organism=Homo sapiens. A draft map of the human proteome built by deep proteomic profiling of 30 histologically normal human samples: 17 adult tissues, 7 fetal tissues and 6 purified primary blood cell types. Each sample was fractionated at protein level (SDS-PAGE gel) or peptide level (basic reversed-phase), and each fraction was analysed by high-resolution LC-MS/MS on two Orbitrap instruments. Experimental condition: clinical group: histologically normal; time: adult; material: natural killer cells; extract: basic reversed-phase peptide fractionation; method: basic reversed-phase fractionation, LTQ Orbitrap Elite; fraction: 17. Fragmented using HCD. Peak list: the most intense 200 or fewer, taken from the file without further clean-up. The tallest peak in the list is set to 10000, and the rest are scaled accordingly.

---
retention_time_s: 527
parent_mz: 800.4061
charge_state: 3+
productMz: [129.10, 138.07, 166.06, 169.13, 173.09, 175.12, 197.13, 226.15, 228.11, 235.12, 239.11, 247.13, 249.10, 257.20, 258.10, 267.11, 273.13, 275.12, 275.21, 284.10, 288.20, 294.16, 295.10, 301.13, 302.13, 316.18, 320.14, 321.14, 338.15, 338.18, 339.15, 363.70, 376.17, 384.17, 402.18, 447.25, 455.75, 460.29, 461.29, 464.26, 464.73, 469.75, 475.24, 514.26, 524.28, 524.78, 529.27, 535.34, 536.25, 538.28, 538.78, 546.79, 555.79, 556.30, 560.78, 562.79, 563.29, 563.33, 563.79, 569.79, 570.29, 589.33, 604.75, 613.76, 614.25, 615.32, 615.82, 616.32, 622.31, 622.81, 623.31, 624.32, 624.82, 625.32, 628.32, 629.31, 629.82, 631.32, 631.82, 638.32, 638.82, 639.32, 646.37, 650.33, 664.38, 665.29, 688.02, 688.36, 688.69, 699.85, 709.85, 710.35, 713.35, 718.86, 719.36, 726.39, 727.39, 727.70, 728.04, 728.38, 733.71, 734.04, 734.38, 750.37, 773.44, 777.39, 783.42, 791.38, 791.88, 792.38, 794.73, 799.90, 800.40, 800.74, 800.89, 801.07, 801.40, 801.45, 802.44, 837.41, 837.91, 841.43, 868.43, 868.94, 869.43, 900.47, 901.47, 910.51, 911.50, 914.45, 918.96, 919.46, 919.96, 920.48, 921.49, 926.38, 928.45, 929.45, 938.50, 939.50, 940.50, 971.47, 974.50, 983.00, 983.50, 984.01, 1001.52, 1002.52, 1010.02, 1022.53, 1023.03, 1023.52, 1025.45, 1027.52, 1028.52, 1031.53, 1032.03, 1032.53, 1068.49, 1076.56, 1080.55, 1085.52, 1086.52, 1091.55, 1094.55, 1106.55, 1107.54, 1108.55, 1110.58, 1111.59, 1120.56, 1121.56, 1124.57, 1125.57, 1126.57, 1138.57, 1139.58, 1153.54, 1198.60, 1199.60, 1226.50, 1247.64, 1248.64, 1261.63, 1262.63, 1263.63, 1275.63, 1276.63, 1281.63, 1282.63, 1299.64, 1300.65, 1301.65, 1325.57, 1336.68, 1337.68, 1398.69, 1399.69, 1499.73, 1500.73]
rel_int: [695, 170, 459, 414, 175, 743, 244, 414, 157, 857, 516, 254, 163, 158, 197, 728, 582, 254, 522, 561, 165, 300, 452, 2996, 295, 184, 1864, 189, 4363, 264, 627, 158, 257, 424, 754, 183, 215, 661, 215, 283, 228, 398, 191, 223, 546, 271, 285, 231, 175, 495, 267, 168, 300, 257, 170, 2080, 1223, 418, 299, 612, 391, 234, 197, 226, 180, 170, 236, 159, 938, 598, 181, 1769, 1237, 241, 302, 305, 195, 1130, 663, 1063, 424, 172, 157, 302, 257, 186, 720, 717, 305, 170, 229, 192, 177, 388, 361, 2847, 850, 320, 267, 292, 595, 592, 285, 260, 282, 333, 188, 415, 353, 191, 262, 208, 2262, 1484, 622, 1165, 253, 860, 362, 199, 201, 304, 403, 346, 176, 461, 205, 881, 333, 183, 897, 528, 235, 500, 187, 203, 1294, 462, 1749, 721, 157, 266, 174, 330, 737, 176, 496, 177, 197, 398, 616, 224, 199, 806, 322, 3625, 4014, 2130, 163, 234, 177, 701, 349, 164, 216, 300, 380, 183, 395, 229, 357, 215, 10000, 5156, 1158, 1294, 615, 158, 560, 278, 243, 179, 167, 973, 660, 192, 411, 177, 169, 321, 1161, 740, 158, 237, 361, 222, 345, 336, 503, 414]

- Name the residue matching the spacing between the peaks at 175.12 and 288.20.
  Gap 113.08: leucine or isoleucine (L/I), residue mass 113.08.

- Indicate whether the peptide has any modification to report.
  Nope.

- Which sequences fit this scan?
  AEHPKTHVTHHPVSDHEATLR
How sure: very strong, 99%

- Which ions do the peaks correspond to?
  175.12 [y1] | 288.20 [y2] | 460.29 [y4] | 589.33 [y5] | 726.39 [y6] | 363.70 [y6^2] | 928.45 [y8] | 464.73 [y8^2] | 1027.52 [y9] | 514.26 [y9^2] | 1124.57 [y10] | 562.79 [y10^2] | 1261.63 [y11] | 631.32 [y11^2] | 1398.69 [y12] | 699.85 [y12^2] | 1499.73 [y13] | 750.37 [y13^2] | 868.43 [y15^2] | 918.96 [y16^2] | 983.00 [y17^2] | 1031.53 [y18^2] | 688.02 [y18^3] | 733.71 [y19^3] | 338.15 [b3] | 900.47 [b8] | 1001.52 [b9] | 1138.57 [b10] | 569.79 [b10^2] | 1275.63 [b11] | 638.32 [b11^2] | 837.41 [b15^2] | 1106.55 [y10-18] | 1107.54 [y10-17] | 622.31 [y11-18^2] | 974.50 [y17-17^2] | 1022.53 [y18-18^2] | 1023.03 [y18-17^2] | 1091.55 [y19-17^2] | 320.14 [b3-18] | 983.50 [b9-18] | 1120.56 [b10-18] | 560.78 [b10-18^2] | 629.31 [b11-18^2] | 173.09 [a2] | 1110.58 [a10] | 1247.64 [a11] | 794.73 [precursor-17^3] | 800.40 [precursor^3] | 169.13 [int. PV-28] | 197.13 [int. PV] | 226.15 [int. PK] | 235.12 [int. HP] | 239.11 [int. TH] | 247.13 [int. HH-28] | 249.10 [int. EH-18] | 267.11 [int. EH] | 275.12 [int. HH] | 302.13 [int. VSD] | 338.18 [int. THV] | 376.17 [int. THH] | 464.26 [int. HPKT] | 475.24 [int. HVTH] | 536.25 [int. PVSDH] | 563.33 [int. PKTHV] | 664.38 [int. PKTHVT] | 665.29 [int. PVSDHE] | 321.14 [b3-18 iso1] | 339.15 [b3 iso1] | 461.29 [y4 iso1] | 563.29 [y10^2 iso1] | 563.79 [y10^2 iso2] | 570.29 [b10^2 iso1] | 622.81 [y11-18^2 iso1] | 623.31 [y11-18^2 iso2] | 629.82 [b11-18^2 iso1] | 631.82 [y11^2 iso1] | 638.82 [b11^2 iso1] | 639.32 [b11^2 iso2] | 688.36 [y18^3 iso1] | 688.69 [y18^3 iso2] | 727.39 [y6 iso1] | 734.04 [y19^3 iso1] | 734.38 [y19^3 iso2] | 800.74 [precursor^3 iso1] | 801.07 [precursor^3 iso2] | 837.91 [b15^2 iso1] | 868.94 [y15^2 iso1] | 869.43 [y15^2 iso2] | 901.47 [b8 iso1] | 919.46 [y16^2 iso1] | 919.96 [y16^2 iso2] | 929.45 [y8 iso1] | 1002.52 [b9 iso1] | 1023.52 [y18-17^2 iso1] | 1028.52 [y9 iso1] | 1032.03 [y18^2 iso1] | 1032.53 [y18^2 iso2] | 1111.59 [a10 iso1] | 1121.56 [b10-18 iso1] | 1125.57 [y10 iso1] | 1126.57 [y10 iso2] | 1139.58 [b10 iso1] | 1248.64 [a11 iso1] | 1262.63 [y11 iso1] | 1263.63 [y11 iso2] | 1276.63 [b11 iso1] | 1399.69 [y12 iso1] | 1500.73 [y13 iso1]